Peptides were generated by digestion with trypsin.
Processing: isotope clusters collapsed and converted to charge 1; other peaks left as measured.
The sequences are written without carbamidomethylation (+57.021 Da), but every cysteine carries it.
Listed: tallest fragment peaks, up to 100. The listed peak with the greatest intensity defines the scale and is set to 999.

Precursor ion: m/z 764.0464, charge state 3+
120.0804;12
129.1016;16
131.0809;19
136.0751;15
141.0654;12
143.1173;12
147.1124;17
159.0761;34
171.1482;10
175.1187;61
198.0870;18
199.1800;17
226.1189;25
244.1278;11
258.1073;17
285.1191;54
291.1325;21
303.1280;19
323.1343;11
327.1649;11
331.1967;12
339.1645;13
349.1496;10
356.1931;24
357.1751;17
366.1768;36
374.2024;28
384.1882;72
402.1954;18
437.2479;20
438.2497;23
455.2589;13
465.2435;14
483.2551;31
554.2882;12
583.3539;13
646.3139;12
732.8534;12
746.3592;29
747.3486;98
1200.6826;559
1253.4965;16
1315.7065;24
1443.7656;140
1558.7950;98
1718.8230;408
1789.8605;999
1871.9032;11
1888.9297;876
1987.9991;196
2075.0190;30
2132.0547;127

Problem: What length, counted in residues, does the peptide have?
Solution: It contains 21 residues.

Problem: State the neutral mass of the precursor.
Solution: Take the m/z, subtract 1.00728, multiply what remains by 3, and you get 2289.117 Da.

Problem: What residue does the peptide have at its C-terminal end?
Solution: Residue: arginine (R).

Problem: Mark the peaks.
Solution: 175.12 = y1 +R | 1200.68 = y10 | 1315.71 = y11 +D | 1443.77 = y12 +Q | 1558.80 = y13 +D | 1718.82 = y14 +C | 1789.86 = y15 +A | 1888.93 = y16 +V | 1988.00 = y17 +V | 2075.02 = y18 +S | 2132.05 = y19 +G | 159.08 = b2 +GT | 303.13 = b4 +GS | 402.20 = b5 +V | 1871.90 = y16-NH3 | 141.07 = b2-H2O | 198.09 = b3-H2O | 285.12 = b4-H2O | 384.19 = b5-H2O | 483.26 = b6-H2O | 554.29 = b7-H2O | 131.08 = a2 | 374.20 = a5 | 226.12 = int(GSV-H2O) | 244.13 = int(GSV) | 136.08 = imm. Y

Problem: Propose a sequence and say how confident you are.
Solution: GTGSVVACDQDPNTRYPVVVR (99%)

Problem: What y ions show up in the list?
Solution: y1, y10, y11, y12, y13, y14, y15, y16, y17, y18 and y19.